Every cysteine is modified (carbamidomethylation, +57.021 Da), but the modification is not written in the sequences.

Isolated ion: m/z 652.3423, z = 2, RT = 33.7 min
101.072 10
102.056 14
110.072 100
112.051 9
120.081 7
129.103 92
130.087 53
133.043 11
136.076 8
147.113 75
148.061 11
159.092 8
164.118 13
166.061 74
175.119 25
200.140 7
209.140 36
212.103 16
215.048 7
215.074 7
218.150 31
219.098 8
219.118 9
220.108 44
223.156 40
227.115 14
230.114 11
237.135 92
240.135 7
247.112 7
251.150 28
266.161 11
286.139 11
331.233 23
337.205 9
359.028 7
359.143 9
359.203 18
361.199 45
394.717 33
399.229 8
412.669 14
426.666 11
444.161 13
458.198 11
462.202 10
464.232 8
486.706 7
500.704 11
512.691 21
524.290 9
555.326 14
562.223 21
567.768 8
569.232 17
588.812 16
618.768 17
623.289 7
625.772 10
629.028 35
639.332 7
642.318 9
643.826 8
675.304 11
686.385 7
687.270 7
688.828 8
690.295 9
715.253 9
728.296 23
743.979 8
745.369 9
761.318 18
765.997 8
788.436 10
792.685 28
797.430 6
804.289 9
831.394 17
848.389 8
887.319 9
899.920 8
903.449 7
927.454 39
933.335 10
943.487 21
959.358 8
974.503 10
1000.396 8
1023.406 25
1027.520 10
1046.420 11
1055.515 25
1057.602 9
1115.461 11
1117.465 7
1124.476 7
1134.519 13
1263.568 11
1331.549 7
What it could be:
1) SRVLTEQEWR - strong
Chemical formula: C56H90N18O18; Precursor mass error: +1.5 ppm; Bonds covered: 4 of 9; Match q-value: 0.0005; Protein: Cyclin-dependent kinases regulatory subunit (Esi_0085_0076, D7G7T5); Position in protein: 34-43; Stretches of unproven order: S1-L4, T5-E6, Q7-E8
Annotated peaks: 361.199 y2; 175.119 y1; 943.487 b8; 102.056 immonium E; 227.115 b2-NH3; 101.072 immonium Q; 848.389 y6; 643.826 p-NH3++; 159.092 immonium W; 686.385 b6

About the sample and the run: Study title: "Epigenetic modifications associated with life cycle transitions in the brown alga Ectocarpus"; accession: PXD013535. The sample was obtained from Ectocarpus siliculosus. The protease here was trypsin. Setup: Q Exactive HF-X, HCD.